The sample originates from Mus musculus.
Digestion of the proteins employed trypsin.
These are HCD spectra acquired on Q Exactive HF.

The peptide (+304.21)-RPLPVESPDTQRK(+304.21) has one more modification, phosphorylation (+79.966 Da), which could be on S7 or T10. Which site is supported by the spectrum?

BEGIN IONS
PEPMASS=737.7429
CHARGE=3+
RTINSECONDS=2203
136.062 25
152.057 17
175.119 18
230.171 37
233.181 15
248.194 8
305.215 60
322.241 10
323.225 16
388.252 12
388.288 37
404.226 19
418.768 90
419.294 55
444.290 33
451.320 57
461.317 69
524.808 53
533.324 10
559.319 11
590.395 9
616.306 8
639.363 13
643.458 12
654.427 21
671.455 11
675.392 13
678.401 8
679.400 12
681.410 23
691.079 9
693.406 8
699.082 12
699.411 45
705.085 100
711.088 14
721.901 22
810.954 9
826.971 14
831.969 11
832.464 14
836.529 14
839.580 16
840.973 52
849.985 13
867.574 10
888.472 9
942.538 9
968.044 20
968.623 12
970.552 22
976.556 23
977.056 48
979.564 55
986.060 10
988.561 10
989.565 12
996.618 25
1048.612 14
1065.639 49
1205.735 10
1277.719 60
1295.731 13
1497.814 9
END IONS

With the modification on S7 there is a fit to y4 2+ at 418.768, y6 2+ at 524.808 and y4 at 836.529; with it on T10 there is not. The modification is on S7: (+304.21)-RPLPVES(+79.97)PDTQRK(+304.21).

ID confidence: 99%
Explained peaks:
mz,ion
305.22,cleaved tag
418.77,y4 2+
451.32,y1
461.32,b1
524.81,y6 2+
533.32,b7-H3PO4 2+
559.32,y7-H3PO4 2+
590.40,y2-NH3
639.36,b9-H3PO4 2+
643.46,a3
654.43,b3-NH3
671.46,b3
705.09,precursor-H3PO4 3+
721.90,y10-H3PO4 2+
826.97,y12-H3PO4 2+
831.97,b12-H3PO4 2+
832.46,b12-H3PO4 2+ iso1
836.53,y4
839.58,a5
867.57,b5
968.62,a6
996.62,b6
1048.61,y6
1065.64,b7-H3PO4
1277.72,b9-H3PO4